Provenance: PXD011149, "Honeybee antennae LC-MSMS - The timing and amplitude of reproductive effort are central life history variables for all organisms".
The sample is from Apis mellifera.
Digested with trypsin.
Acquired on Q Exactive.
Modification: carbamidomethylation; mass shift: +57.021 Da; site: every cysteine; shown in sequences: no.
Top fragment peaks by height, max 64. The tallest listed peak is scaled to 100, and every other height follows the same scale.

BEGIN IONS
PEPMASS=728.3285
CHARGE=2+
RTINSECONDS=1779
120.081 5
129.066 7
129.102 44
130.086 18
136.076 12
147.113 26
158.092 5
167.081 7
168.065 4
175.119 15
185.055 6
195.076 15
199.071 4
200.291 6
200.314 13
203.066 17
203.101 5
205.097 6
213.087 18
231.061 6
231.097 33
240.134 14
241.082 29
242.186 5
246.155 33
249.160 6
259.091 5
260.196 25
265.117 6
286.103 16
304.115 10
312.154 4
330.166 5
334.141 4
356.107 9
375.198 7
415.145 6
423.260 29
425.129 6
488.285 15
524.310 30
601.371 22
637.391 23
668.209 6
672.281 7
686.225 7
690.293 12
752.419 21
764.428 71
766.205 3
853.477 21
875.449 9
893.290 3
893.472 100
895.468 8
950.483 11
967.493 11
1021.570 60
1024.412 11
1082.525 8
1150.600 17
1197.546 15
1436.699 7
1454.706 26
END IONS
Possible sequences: {"EEDDNTDLTYLK": "secure, 99%"}
PTMs: none
Molecular formula: C61H94N14O27
Share of listed intensity explained: 38%
Cleavages seen: 10 of 11
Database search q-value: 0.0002
Protein match: Melanotransferrin (413167, A0A7M7R699)
Position in protein: 547-558
Observed mass: 1454.642 Da
Peak identities: 129.102 = y1-H2O, 130.086 = y1-NH3, 136.076 = immonium Y, 147.113 = y1, 231.097 = a2, 241.082 = b2-H2O, 242.186 = y2-H2O, 259.091 = b2, 260.196 = y2, 312.154 = int. TDL-H2O, 330.166 = int. TDL, 356.107 = b3-H2O, 423.260 = y3, 524.310 = y4, 637.391 = y5, 686.225 = b6-H2O, 752.419 = y6, 853.477 = y7, 950.483 = y8-NH3, 967.493 = y8, 1082.525 = y9, 1197.546 = y10
Further peaks fit a co-eluting peptide: SDTEKEYILEAR, charge 2, m/z 727.36; its peaks: 175.119 = y1, 203.066 = b2, 246.155 = y2, 304.115 = b3, 375.198 = y3, 488.285 = y4, 690.293 = b6, 764.428 = y6, 893.472 = y7, 1021.570 = y8